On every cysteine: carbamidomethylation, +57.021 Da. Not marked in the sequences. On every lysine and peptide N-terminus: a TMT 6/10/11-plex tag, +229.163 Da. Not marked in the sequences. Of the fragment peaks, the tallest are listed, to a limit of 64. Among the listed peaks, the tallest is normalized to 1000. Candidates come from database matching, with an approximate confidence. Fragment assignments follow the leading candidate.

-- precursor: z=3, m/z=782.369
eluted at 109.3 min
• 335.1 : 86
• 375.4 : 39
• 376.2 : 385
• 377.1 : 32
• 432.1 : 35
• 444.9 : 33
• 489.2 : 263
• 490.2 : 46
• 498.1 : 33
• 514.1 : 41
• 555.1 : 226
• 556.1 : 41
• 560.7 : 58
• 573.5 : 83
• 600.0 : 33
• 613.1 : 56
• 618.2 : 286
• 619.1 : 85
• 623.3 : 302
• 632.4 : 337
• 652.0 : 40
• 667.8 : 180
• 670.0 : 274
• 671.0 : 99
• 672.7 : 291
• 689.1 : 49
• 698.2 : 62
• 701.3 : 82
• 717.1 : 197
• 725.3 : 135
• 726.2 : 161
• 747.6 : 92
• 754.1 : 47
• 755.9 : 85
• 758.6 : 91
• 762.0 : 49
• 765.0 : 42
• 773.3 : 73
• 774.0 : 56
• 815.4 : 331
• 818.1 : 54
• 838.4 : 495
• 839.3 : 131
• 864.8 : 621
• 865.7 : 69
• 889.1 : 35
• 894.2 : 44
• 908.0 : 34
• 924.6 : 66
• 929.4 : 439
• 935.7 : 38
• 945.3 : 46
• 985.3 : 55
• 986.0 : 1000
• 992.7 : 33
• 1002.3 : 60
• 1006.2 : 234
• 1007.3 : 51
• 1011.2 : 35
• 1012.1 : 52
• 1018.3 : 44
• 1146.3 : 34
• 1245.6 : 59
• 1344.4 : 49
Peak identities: 335.1: y2, 498.1: y3, 555.1: y4, 670.0: y5, 1011.2: y8, 864.8: y15++, 618.2: b4, 689.1: b5, 1018.3: b8, 632.4: b10++, 667.8: b11++, 725.3: b12++, 838.4: b14++, 924.6: b16++, 1006.2: b17++, 623.3: b10-H2O++, 556.1: y4 iso1, 619.1: b4 iso1, 671.0: y5 iso1
Assignment: TSSLAEAENMADLIDGYCR (firm)
Mods: only the fixed ones; Monoisotopic mass: 2344.0878 Da; Share of listed intensity explained: 42%; Source protein: Protein-tyrosine kinase 2-beta (Ptk2b, Q9QVP9); Protein's organism: Mus musculus; Precursor neutral mass: 2344.085 Da; Order taken from the database: T1-L4, E6-E8, N9-M10, C18-R19

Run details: The analysed material came from Mus musculus. The protein sample was treated with trypsin for digestion. The method of fragmentation was CID. Low-resolution MS/MS; allow 0.5 m/z on fragment masses.